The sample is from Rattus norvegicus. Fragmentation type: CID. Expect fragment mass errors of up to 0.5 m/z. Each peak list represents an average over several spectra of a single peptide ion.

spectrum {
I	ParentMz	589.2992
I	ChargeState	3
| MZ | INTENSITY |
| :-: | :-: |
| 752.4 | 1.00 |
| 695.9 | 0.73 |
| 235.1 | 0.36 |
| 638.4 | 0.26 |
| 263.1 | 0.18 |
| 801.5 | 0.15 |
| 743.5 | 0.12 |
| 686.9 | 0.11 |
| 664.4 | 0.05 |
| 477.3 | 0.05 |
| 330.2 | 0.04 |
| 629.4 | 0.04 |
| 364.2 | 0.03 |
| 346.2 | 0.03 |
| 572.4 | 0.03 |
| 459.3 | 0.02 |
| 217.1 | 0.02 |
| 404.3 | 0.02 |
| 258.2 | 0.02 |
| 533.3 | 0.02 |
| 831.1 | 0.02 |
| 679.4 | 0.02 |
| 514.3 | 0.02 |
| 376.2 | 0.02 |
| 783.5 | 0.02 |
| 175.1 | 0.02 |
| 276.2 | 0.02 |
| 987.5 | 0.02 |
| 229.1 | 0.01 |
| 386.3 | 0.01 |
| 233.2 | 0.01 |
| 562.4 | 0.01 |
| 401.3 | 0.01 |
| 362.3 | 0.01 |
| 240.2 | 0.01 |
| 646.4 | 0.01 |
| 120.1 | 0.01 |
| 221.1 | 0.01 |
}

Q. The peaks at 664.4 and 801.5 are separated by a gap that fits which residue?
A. The observed gap, 137.1, agrees with the residue mass of histidine (H), 137.1.

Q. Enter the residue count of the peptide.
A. A total of 14 residues.

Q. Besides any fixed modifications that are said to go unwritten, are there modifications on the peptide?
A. No modification to report.

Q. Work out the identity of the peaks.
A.
  276.2 y2+
  404.3 y3+
  533.3 y4+
  664.4 y5+
  801.5 y6+
  638.4 y10++
  695.9 y11++
  752.4 y12++
  263.1 b2+
  376.2 b3+
  258.2 y2-H2O+
  629.4 y10-H2O++
  686.9 y11-H2O++
  743.5 y12-H2O++
  235.1 a2+
  120.1 Imm-F

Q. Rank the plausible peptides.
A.
- DFIDTFLLHMEKEK | 99%